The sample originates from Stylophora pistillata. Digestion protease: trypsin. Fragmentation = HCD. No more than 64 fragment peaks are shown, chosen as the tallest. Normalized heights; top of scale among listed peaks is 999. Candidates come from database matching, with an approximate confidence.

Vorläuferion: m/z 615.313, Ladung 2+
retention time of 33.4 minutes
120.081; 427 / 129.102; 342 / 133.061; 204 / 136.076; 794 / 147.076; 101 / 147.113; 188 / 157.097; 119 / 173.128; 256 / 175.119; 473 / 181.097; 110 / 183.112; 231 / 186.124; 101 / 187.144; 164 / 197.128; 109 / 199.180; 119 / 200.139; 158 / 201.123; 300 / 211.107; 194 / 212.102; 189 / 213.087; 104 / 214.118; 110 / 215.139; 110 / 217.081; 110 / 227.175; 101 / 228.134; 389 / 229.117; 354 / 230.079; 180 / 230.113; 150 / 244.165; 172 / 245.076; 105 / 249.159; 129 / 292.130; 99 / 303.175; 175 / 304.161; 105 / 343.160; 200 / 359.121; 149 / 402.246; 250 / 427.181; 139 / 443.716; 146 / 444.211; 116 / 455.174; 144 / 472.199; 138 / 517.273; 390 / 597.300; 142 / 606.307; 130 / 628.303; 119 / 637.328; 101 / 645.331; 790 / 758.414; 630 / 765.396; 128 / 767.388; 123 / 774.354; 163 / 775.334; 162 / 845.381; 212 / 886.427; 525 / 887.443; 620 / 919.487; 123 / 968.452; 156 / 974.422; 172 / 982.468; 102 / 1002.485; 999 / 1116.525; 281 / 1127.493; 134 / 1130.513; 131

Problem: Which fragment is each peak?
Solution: 175.119 y1 +R | 303.175 y2 +Q | 402.246 y3 +V | 517.273 y4 +D | 645.331 y5 +Q | 758.414 y6 +L | 1002.485 y8 +DE | 1116.525 y9 +N | 228.134 b2 +LN | 343.160 b3 +D | 472.199 b4 +E | 628.303 y5-NH3 | 211.107 b2-NH3 | 455.174 b4-NH3 | 200.139 a2 | 444.211 a4 | 606.307 p-H2O++ | 217.081 internal DE-CO | 230.079 internal ND | 245.076 internal DE | 359.121 internal NDE

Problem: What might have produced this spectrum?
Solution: {"LNDELQDVQR": 0.99}